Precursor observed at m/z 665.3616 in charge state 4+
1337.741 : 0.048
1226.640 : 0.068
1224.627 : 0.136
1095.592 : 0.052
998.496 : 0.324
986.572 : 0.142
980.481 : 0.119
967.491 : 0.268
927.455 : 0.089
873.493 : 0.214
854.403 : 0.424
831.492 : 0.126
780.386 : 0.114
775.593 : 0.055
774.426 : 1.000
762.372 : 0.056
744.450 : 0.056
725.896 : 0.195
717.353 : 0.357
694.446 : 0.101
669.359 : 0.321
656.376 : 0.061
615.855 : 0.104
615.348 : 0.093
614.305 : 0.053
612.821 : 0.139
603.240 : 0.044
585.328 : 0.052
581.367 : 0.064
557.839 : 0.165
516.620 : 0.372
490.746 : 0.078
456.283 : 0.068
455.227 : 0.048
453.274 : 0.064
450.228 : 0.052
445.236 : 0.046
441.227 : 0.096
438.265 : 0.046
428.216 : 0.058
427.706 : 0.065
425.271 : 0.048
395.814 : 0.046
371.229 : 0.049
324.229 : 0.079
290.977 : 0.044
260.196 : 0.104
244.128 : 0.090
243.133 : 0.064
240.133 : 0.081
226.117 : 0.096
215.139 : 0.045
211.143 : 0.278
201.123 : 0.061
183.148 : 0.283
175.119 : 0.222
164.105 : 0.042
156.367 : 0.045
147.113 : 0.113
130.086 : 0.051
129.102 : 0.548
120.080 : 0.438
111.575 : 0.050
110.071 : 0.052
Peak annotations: y1 at 175.12, y6 at 717.35, y7 at 854.40, y7++ at 427.71, y8 at 967.49, y9 at 1095.59, y10 at 1224.63, y10++ at 612.82, y11 at 1337.74, y11++ at 669.36, y12++ at 725.90, y13++ at 774.43, y13+++ at 516.62, b5 at 445.24, b8 at 780.39, b9 at 927.46, b10 at 998.50, b5-NH3 at 428.22, b8-H2O at 762.37, b9-H2O++ at 455.23, b10-H2O at 980.48, b10-H2O++ at 490.75, internal IP-CO at 183.15, internal IP at 211.14, internal IE-CO at 215.14, internal IE at 243.13, internal IPL at 324.23, internal IEK at 371.23, internal PLIEK at 581.37, internal PLIEKL at 694.45, H immonium at 110.07, F immonium at 120.08
Best hit: TGTGKTFSFAIPLIEKLHGELQDR [very strong, 99%]
Elemental formula: C120H192N32O36; Monoisotopic mass: 2657.4177 Da; Error: -0.2 ppm; Share of listed intensity explained: 67%; Bonds covered: 13 of 23; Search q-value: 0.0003; Source protein: Nucleolar RNA helicase 2 (DDX21, Q9NR30); Location: 232-255; Organism: Homo sapiens; Neutral mass: 2657.417 Da

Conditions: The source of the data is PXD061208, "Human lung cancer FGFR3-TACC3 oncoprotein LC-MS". Sample origin: Homo sapiens. Sample conditions: strain: A549; material: cell lysate immunoprecipitate; genotype: FGFR3 overexpression; extract: anti-FLAG immunoprecipitation. Proteins were subjected to digestion with trypsin. Instrument used: Orbitrap Exploris 480. Fragmentation used: HCD.